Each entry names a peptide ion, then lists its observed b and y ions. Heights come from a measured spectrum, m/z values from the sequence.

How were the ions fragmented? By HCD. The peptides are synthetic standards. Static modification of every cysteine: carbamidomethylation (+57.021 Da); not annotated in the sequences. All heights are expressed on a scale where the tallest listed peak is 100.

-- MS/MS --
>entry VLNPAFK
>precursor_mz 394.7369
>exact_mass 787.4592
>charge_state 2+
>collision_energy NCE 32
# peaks
147.113[15] <y1>
213.160[34] <b2>
231.639[3] <y4^2>
294.181[49] <y2>
327.203[3] <b3>
365.218[19] <y3>
462.271[100] <y4>
576.314[66] <y5>
689.398[38] <y6>

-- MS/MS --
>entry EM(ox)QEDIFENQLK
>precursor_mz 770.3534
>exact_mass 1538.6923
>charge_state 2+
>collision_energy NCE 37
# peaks
147.113[42] <y1>
260.197[49] <y2>
277.085[44] <b2>
388.255[25] <y3>
405.144[10] <b3>
502.298[84] <y4>
534.186[2] <b4>
631.341[56] <y5>
632.314[21] <y10^2>
649.213[4] <b5>
778.409[100] <y6>
891.493[29] <y7>
1006.520[35] <y8>
1135.563[14] <y9>
1263.622[7] <y10>

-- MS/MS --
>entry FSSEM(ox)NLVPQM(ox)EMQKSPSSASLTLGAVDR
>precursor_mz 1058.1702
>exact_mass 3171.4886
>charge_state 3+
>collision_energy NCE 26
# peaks
175.119[8] <y1>
235.108[1] <b2>
290.146[1] <y2>
389.214[1] <y3>
460.251[1] <y4>
517.273[7] <y5>
598.218[3] <b5>
630.357[3] <y6>
637.341[3] <y13^2>
712.261[3] <b6>
731.405[6] <y7>
744.904[4] <y15^2>
825.345[15] <b7>
844.489[3] <y8>
874.454[2] <y17^2>
924.413[21] <b8>
931.521[7] <y9>
938.975[2] <y18^2>
950.418[2] <b16^2>
1002.558[4] <y10>
1012.493[3] <y19^2>
1076.522[3] <y20^2>
1089.590[3] <y11>
1125.049[100] <y21^2>
1174.583[15] <y22^2>
1231.125[3] <y23^2>
1273.675[22] <y13>
1288.146[4] <y24^2>
1360.707[10] <y14>
1488.802[4] <y15>

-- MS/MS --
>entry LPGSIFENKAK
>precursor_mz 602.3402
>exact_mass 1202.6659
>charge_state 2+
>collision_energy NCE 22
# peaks
147.113[4] <y1>
211.144[8] <b2>
218.150[4] <y2>
268.166[1] <b3>
346.245[1] <y3>
355.198[5] <b4>
460.288[3] <y4>
468.282[5] <b5>
497.272[9] <y9^2>
529.287[3] <b10^2>
545.798[100] <y10^2>
589.330[3] <y5>
615.350[2] <b6>
736.399[12] <y6>
744.393[2] <b7>
849.483[5] <y7>
936.515[2] <y8>
986.531[3] <b9>
993.536[13] <y9>
1057.568[4] <b10>
1090.589[3] <y10>

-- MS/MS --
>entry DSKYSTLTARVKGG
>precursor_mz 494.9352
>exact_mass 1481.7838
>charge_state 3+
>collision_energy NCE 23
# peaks
133.061[10] <y2>
203.066[8] <b2>
261.156[4] <y3>
331.161[6] <b3>
344.709[10] <y7^2>
401.251[5] <y8^2>
448.722[5] <b8^2>
451.775[8] <y9^2>
576.822[100] <y11^2>
587.362[8] <y6>
611.825[4] <b11^2>
640.870[21] <y12^2>
675.872[19] <b12^2>
682.304[7] <b6>
684.386[3] <y13^2>
688.410[17] <y7>
795.388[3] <b7>

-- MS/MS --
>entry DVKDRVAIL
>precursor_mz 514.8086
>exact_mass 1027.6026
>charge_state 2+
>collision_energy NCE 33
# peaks
132.102[24] <y1>
215.103[18] <b2>
245.186[17] <y2>
307.666[5] <b5^2>
343.198[7] <b3>
343.713[2] <y6^2>
357.201[6] <b6^2>
392.719[42] <b7^2>
407.761[52] <y7^2>
449.261[24] <b8^2>
457.295[29] <y8^2>
614.326[7] <b5>
686.420[70] <y6>
713.394[8] <b6>
784.431[66] <b7>
814.515[100] <y7>
897.515[22] <b8>
913.583[2] <y8>

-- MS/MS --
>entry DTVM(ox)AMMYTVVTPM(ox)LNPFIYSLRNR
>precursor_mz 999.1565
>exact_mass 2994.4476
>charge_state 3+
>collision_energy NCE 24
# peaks
217.082[19] <b2>
463.186[26] <b4>
534.223[45] <b5>
665.263[31] <b6>
796.304[21] <b7>
869.459[46] <y14^2>
918.993[99] <y15^2>
1019.051[57] <y17^2>
1166.103[91] <y19^2>
1231.623[100] <y20^2>
1267.142[84] <y21^2>
1340.660[56] <y22^2>

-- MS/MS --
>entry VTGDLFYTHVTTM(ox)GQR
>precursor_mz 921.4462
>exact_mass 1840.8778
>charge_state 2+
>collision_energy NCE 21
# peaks
175.119[25] <y1>
360.199[12] <y3>
486.256[15] <b5>
507.234[14] <y4>
605.288[20] <y10^2>
608.282[16] <y5>
633.324[37] <b6>
678.822[19] <y11^2>
709.330[78] <y6>
735.364[100] <y12^2>
796.388[24] <b7>
808.398[38] <y7>
821.388[39] <y14^2>
871.912[21] <y15^2>
897.435[22] <b8>
945.457[76] <y8>
1034.494[35] <b9>
1046.505[69] <y9>
1133.563[62] <b10>
1209.568[62] <y10>
1356.636[26] <y11>

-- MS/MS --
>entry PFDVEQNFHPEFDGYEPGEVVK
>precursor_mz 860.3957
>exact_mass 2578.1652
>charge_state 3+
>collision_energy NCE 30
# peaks
147.113[23] <y1>
245.128[48] <b2>
246.181[28] <y2>
345.250[14] <y3>
360.155[100] <b3>
459.224[21] <b4>
557.751[6] <b9^2>
588.266[13] <b5>
628.366[89] <y6>
670.799[12] <b11^2>
716.325[6] <b6>
733.346[33] <y13^2>
744.333[5] <b12^2>
757.409[11] <y7>
801.875[22] <y14^2>
830.357[14] <b14^2>
830.368[14] <b7>
932.431[12] <y16^2>
976.410[27] <b16^2>
977.494[37] <y9>
996.460[16] <y17^2>
1060.982[47] <y18^2>
1092.521[12] <y10>
1110.516[39] <y19^2>
1114.495[23] <b9>
1117.969[6] <b19^2>
1168.029[85] <y20^2>
1239.589[16] <y11>
1241.563[43] <y21^2>
1368.632[7] <y12>
1465.685[60] <y13>
1602.743[5] <y14>

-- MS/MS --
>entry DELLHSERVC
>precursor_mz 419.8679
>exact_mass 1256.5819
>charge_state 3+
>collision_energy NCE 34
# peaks
179.048[16] <y1>
245.077[18] <b2>
278.117[3] <y2>
325.650[1] <y5^2>
358.161[1] <b3>
394.179[100] <y6^2>
434.218[5] <y3>
450.721[26] <y7^2>
490.743[1] <b8^2>
507.263[9] <y8^2>
563.261[8] <y4>
571.785[1] <y9^2>
650.293[41] <y5>
787.352[13] <y6>
900.436[2] <y7>

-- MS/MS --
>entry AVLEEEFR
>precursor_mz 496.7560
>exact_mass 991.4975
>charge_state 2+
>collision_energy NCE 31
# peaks
171.113[37] <b2>
175.119[7] <y1>
284.197[5] <b3>
322.187[18] <y2>
355.161[1] <y5^2>
411.703[4] <y6^2>
413.239[1] <b4>
451.230[9] <y3>
461.237[1] <y7^2>
580.273[45] <y4>
709.315[60] <y5>
822.399[100] <y6>
921.468[2] <y7>